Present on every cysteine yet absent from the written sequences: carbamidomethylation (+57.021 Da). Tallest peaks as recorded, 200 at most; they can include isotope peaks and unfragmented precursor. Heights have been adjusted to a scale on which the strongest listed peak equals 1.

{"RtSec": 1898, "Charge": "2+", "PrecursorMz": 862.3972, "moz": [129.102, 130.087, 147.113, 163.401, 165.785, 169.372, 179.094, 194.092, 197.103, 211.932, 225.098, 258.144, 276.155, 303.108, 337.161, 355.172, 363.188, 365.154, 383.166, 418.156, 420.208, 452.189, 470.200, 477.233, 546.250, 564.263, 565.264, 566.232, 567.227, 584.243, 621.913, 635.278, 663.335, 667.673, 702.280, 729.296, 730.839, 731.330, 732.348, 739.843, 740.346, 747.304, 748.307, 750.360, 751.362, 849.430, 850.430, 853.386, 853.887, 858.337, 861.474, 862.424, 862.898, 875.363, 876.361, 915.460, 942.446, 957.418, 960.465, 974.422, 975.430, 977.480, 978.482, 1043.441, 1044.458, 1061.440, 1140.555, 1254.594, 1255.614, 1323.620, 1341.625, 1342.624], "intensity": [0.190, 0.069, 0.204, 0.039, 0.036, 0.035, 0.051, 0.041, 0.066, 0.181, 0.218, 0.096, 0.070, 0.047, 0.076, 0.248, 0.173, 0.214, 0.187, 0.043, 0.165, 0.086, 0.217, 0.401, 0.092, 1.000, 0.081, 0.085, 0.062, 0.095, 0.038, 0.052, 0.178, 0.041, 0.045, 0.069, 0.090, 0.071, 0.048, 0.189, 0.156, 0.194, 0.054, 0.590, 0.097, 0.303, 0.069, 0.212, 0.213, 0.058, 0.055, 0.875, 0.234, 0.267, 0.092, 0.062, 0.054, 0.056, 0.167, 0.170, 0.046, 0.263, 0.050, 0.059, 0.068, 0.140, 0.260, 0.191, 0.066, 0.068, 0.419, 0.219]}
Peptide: TGSHSNYQVSVSGGSEK
Match probability: 0.99
Elemental formula: C70H110N22O29
Calculated monoisotopic mass: 1722.7809 Da
Explained intensity: 79%
Stretches of unproven order: T1-S3
Peak annotations: 129.102 = y(1)-18, 130.087 = y(1)-17, 147.113 = y(1), 197.103 = int SH-28, 225.098 = int SH, 258.144 = y(2)-18, 276.155 = y(2), 355.172 = a(4), 363.188 = y(3), 365.154 = b(4)-18, 383.166 = b(4), 420.208 = y(4), 452.189 = b(5)-18, 470.200 = b(5), 477.233 = y(5), 546.250 = y(6)-18, 564.263 = y(6), 565.264 = y(6) isotope, 566.232 = b(6)-18, 584.243 = b(6), 663.335 = y(7), 729.296 = b(7)-18, 730.839 = y(14)-18^2, 731.330 = y(14)-17^2, 732.348 = y(8)-18, 739.843 = y(14)^2, 740.346 = y(14)^2 isotope, 747.304 = b(7), 748.307 = b(7) isotope, 750.360 = y(8), 751.362 = y(8) isotope, 849.430 = y(9), 850.430 = y(9) isotope, 853.386 = parent-18^2, 853.887 = parent-18^2 isotope, 858.337 = b(8)-17, 875.363 = b(8), 876.361 = b(8) isotope, 960.465 = y(10)-17, 974.422 = b(9), 975.430 = b(9) isotope, 977.480 = y(10), 978.482 = y(10) isotope, 1043.441 = b(10)-18, 1140.555 = y(11), 1254.594 = y(12), 1323.620 = y(13)-18, 1341.625 = y(13), 1342.624 = y(13) isotope

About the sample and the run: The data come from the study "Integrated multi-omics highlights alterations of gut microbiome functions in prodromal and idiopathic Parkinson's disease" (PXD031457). The sample: organism: human gut metagenome; material: feces. Proteolytic enzyme: trypsin. The data come from Q Exactive HF.